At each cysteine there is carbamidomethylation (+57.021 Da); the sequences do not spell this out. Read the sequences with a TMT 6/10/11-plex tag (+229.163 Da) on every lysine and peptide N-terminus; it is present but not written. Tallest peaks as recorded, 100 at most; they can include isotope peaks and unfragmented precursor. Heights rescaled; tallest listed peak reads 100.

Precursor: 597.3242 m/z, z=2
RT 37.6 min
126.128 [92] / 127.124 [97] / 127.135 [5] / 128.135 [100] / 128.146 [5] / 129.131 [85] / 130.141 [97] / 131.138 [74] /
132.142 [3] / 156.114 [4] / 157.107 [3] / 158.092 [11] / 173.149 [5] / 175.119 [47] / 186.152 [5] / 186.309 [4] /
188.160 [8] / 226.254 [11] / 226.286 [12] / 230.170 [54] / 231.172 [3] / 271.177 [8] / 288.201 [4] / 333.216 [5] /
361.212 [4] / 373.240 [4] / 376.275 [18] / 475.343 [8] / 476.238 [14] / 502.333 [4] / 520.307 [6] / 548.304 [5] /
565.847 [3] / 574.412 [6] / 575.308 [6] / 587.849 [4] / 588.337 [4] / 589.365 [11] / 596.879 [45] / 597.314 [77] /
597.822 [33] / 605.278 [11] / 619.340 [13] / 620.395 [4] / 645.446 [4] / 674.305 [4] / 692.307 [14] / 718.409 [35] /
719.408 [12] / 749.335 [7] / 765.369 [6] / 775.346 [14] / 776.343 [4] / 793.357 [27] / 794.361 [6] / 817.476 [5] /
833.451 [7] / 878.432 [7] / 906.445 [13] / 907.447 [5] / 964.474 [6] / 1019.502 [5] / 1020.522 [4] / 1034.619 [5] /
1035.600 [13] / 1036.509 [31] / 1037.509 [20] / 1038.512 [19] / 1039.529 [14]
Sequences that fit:
- MDESTLLR | near certain
Elemental formula: C47[13C]4H89N12[15N]O17S; Theoretical neutral mass: 1192.6325 Da; Precursor error: +1.2 ppm; Intensity explained: 67%; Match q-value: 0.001; Organism: Homo sapiens; Precursor neutral mass: 1192.634 Da
Peak identities:
reporter: 126.128
reporter: 127.124
reporter: 127.135
reporter: 128.135
reporter: 129.131
reporter: 130.141
reporter: 131.138
reporter 13C: 132.142
y1-H2O: 157.107
y1-NH3: 158.092
y1: 175.119
tag ion: 230.170
tag ion 13C: 231.172
y2-NH3: 271.177
y2: 288.201
a1: 333.216
b1: 361.212
b2: 476.238
y4: 502.333
y5: 589.365
b3: 605.278
b4-H2O: 674.305
b4: 692.307
y6: 718.409
y6 13C: 719.408
a5: 765.369
b5-H2O: 775.346
b5-H2O 13C: 776.343
b5: 793.357
b5 13C: 794.361
b6: 906.445
b6 13C: 907.447

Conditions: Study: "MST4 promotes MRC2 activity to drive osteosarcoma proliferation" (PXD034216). The sample was sourced from Homo sapiens. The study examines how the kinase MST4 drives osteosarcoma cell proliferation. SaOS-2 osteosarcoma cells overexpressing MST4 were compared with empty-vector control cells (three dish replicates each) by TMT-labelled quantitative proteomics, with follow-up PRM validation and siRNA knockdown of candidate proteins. Conditions of this sample: strain: SaOS-2; material: osteosarcoma cells; tmt mix: MST4 overexpression and empty vector control, three replicates each. Proteolysis: trypsin. Fragment spectra were generated by HCD and measured on Orbitrap Fusion.